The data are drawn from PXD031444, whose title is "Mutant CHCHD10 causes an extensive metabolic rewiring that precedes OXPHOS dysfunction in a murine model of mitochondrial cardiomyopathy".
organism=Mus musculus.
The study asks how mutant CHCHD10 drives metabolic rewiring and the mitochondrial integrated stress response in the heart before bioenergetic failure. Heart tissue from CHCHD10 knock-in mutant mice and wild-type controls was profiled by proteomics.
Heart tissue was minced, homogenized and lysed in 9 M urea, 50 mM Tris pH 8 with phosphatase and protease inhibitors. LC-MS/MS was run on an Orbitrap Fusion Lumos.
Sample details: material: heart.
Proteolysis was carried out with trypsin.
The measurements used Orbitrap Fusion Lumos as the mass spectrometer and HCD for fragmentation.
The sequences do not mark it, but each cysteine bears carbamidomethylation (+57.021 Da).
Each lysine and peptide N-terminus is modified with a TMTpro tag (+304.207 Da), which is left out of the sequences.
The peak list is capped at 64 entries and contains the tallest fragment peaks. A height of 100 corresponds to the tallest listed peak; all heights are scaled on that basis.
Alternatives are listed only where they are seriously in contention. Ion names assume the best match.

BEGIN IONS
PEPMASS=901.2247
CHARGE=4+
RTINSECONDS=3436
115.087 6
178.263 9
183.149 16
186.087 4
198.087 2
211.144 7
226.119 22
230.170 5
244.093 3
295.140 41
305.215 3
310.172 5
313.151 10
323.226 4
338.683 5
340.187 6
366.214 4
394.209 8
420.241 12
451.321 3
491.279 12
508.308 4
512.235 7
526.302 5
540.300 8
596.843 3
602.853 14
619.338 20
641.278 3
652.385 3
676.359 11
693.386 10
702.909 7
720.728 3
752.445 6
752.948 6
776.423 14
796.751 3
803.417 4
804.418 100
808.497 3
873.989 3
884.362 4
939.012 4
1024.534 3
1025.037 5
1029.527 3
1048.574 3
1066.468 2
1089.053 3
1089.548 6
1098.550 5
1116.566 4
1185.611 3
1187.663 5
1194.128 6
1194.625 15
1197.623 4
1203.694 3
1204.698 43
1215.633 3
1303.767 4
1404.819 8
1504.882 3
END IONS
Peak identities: 451.32: y1 +K; 808.50: y4 +SNR; 1204.70: y8; 602.85: y8^2; 1303.77: y9 +V; 652.39: y9^2; 1404.82: y10 +T; 702.91: y10^2; 752.45: y11^2 +V; 873.99: y13^2 +NE; 1024.53: y16^2 +GDE; 1089.05: y17^2 +E; 1194.13: y19^2 +PI; 420.24: b1 +D; 491.28: b2 +A; 619.34: b3 +Q; 676.36: b4 +G; 804.42: b5 +Q; 1029.53: b7 +PQ; 1116.57: b8 +S; 1215.63: b9 +V; 1187.66: y8-17; 1185.61: y19-17^2; 1098.55: b8-18; 1197.62: b9-18; 776.42: a5; 183.15: int. PI-28; 186.09: int. QG; 211.14: int. PI; 226.12: int. QP; 244.09: int. EN; 295.14: int. PQS-18; 313.15: int. PQS; 340.19: int. PIE; 512.24: int. PIEGD; 641.28: int. PIEGDE; 305.22: cleaved tag; 752.95: y11^2+i; 1025.04: y16^2+i; 1089.55: y17^2+i; 1194.63: y19^2+i
Candidate sequences:
- DAQGQPQSVPIEGDENEVTVPGLESNRK | very high
Modifications: only the fixed ones
Chemical formula: C140[13C]14H251N39[15N]4O55
Error: +5.0 ppm
Intensity explained: 81%
Bond coverage: 17 of 27
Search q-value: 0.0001
Measured neutral mass: 3600.870 Da